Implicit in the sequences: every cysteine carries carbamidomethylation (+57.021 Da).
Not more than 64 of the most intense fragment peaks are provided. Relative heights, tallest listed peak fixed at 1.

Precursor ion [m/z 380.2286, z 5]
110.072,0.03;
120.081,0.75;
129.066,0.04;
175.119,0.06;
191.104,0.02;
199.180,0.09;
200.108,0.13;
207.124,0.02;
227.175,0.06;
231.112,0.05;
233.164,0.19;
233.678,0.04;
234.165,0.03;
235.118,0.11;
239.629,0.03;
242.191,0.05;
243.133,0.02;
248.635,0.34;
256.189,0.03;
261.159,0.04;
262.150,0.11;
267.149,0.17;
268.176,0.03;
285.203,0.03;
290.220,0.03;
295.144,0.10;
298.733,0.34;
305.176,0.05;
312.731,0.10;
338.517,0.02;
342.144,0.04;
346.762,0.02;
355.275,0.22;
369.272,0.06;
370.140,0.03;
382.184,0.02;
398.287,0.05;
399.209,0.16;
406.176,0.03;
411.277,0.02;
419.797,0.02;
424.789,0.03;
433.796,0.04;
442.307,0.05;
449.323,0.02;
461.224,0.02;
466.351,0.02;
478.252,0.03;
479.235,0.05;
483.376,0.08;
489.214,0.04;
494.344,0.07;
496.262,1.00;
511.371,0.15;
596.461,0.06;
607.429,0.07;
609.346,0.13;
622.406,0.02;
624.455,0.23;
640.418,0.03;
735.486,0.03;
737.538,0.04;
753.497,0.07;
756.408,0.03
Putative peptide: KRILLLEQFFLPHSR (99%)
Modifications: none
Formula: C90H145N25O20
Mass error: -1.7 ppm
Bond coverage: 12 of 14
Source protein: Peroxisomal sarcosine oxidase (PIPOX, Q9P0Z9)
Taxon: Homo sapiens
Fragment matches:
imm(H): 110.072
imm(F): 120.081
y1: 175.119
y3-H2O²⁺: 191.104
int(IL-CO): 199.180
y3²⁺: 200.108
int(PH-CO): 207.124
int(IL): 227.175
int(FL-CO): 233.164
int(PH): 235.118
y4-H2O²⁺: 239.629
int(LE): 243.133
y4²⁺: 248.635
b4²⁺: 256.189
int(FL): 261.159
y2: 262.150
int(FF-CO): 267.149
b2-NH3: 268.176
b2: 285.203
int(FF): 295.144
y5²⁺: 305.176
b5²⁺: 312.731
b6²⁺: 369.272
y3-NH3: 382.184
b3: 398.287
y3: 399.209
b7-H2O²⁺: 424.789
b7²⁺: 433.796
y4-H2O: 478.252
y4-NH3: 479.235
a4: 483.376
b4-NH3: 494.344
y4: 496.262
b4: 511.371
a5: 596.461
b5-NH3: 607.429
y5: 609.346
b5: 624.455
b6: 737.538
y6: 756.408

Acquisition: Source organism: Homo sapiens. The peptides come from proteins digested with trypsin. Fragmented using HCD.